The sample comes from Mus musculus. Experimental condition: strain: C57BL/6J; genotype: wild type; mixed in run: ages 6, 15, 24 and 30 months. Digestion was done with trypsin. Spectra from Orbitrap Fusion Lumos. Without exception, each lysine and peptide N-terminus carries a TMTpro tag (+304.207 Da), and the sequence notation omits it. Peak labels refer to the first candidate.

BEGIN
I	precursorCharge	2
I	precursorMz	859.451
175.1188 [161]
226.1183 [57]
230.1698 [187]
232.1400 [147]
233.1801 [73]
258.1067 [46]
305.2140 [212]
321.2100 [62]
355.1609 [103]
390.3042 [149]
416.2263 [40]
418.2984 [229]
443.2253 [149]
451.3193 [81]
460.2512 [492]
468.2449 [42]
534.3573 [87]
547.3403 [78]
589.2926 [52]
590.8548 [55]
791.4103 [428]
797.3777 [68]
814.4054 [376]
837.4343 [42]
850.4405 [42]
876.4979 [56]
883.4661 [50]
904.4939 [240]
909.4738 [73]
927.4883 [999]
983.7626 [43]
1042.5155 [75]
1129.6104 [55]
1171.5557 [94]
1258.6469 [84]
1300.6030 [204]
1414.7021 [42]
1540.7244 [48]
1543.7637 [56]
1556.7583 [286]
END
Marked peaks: y1 at 175.1188, internal PQ at 226.1183, internal QE at 258.1067, intact tag at 305.2140, internal PQE at 355.1609, a1 at 390.3042, b1 at 418.2984, y4-NH3 at 443.2253, y4 at 460.2512, internal LPQE at 468.2449, b2 at 547.3403, y5 at 589.2926, b4 at 791.4103, y7-NH3 at 797.3777, y7 at 814.4054, p-H2O^2+ at 850.4405, a5 at 876.4979, b5 at 904.4939, y8-H2O at 909.4738, y8 at 927.4883, y9 at 1042.5155, b7 at 1129.6104, y10 at 1171.5557, b8 at 1258.6469, y11 at 1300.6030
Putative IDs:
1. LEEDLPQEPTSR (prob. 99%)
Mods: only the fixed ones
Calculated mass: 1716.8855 Da
Intensity explained: 78%
Cleavages seen: 8 of 11
Protein's organism: Mus musculus
Order taken from the database: P6-Q7, P9-S11